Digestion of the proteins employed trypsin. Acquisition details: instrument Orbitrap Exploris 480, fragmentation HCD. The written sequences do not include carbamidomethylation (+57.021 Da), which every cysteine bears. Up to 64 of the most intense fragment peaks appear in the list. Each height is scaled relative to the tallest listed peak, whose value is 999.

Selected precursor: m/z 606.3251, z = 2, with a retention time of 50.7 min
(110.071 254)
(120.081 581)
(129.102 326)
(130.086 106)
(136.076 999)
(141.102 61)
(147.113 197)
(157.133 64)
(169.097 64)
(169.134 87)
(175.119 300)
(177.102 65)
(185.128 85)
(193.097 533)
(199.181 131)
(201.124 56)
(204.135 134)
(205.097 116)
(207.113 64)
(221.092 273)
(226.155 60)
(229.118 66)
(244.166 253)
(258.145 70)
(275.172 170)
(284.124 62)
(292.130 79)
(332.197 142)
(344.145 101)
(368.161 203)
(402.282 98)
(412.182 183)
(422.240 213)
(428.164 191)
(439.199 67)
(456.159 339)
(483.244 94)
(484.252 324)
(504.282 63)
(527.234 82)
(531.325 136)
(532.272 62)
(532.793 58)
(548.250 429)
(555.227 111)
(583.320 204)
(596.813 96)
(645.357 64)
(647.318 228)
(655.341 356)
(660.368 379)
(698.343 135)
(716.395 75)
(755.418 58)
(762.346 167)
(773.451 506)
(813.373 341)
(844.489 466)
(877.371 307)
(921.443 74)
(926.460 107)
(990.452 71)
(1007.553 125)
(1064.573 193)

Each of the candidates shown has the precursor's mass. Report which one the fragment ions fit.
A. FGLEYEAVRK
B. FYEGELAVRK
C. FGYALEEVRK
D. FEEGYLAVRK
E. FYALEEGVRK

Option: C; peptide: FGYALEEVRK. b and y ions that find a matching peak: 7 for A, 4 for B, 13 for C, 4 for D and 4 for E.

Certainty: high
Annotation: 136.076: imm Y; 120.081: imm F; 773.451: y6; 844.489: y7; 660.368: y5; 129.102: y1-18; 368.161: b3; 147.113: y1; 1064.573: y9; 531.325: y4; 1007.553: y8; 205.097: b2; 130.086: y1-17; 402.282: y3; 292.130: internal GYA; 439.199: b4; 177.102: a2; 504.282: y8^2; 532.793: y9^2